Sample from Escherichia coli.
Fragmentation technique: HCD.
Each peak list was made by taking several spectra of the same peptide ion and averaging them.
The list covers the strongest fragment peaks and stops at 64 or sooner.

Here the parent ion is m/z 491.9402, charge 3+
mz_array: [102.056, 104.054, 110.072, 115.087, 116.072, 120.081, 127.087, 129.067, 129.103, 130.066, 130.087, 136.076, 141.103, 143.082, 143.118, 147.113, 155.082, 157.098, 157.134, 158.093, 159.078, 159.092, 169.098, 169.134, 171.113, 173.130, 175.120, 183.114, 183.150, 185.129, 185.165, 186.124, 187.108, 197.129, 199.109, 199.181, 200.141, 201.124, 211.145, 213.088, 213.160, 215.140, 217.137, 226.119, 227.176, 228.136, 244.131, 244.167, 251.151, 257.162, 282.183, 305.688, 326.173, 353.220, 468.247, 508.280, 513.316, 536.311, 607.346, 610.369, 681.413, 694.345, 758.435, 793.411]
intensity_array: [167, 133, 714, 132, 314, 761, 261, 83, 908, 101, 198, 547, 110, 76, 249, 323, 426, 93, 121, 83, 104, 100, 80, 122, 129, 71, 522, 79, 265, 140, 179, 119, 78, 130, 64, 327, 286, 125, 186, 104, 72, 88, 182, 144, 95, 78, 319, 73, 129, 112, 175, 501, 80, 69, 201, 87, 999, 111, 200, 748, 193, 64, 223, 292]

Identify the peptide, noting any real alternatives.
1. VPEPLAADAPPQLR	99%

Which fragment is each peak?
102.056: imm E; 158.093: y1-NH3; 169.134: a2; 175.120: y1; 197.129: b2; 257.162: y4(2+); 282.183: int(PLA); 305.688: y5(2+); 326.173: b3; 353.220: int(PLAA); 468.247: int(PLAAD); 508.280: int(PEPLA); 513.316: y4; 536.311: b5; 607.346: b6; 610.369: y5; 681.413: y6; 793.411: b8

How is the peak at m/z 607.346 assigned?
The peak at m/z 607.346 is the ion b6, which here means the first 6 residues (VPEPLA), charge 1+.

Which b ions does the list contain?
b2, b3, b5, b6 and b8.

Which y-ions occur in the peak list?
y1, y4, y5 and y6.